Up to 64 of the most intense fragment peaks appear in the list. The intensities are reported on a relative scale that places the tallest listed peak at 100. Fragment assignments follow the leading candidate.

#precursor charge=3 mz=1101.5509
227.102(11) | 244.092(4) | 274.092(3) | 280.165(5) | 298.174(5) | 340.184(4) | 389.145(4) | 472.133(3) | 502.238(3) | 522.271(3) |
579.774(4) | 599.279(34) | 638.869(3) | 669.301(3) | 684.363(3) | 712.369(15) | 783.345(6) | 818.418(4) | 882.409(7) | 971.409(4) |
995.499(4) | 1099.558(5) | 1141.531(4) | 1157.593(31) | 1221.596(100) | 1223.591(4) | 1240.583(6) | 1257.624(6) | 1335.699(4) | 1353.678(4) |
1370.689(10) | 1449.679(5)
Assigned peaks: {"522.271": "y_4", "669.301": "y_5 +M(ox)", "783.345": "y_6 +N", "882.409": "y_7 +V", "995.499": "y_8 +L", "1221.596": "y_10 +PE", "1449.679": "y_12 +DI", "244.092": "b_2 +QD", "1257.624": "b_12", "1370.689": "b_13 +L", "818.418": "y_7-CH4SO", "1157.593": "y_10-CH4SO", "971.409": "b_9-NH3", "1141.531": "b_11-NH3", "1240.583": "b_12-NH3", "1353.678": "b_13-NH3", "227.102": "int. PE", "280.165": "int. PLS-H2O", "298.174": "int. PLS", "340.184": "int. IPE", "389.145": "int. SWD", "599.279": "int. PLSWD", "712.369": "int. PLSWDI"}
Suggested sequence: QDSLSSQNQLGVLPLSWDIPELVNM(ox)GQW(kyn)K - possible, 40%; something unlisted - possible, 60%
Precursor neutral mass: 3301.631 Da

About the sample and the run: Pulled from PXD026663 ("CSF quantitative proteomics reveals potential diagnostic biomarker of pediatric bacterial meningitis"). The sample is from Homo sapiens. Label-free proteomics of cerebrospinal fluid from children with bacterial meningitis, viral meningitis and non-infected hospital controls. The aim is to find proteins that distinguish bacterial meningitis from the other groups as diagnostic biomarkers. The sample: material: cerebrospinal fluid. The proteins were cleaved with trypsin. Which instrument? Q Exactive. Peaks come from MaxQuant's processed lists, in which most multiply charged fragments are given as 1+.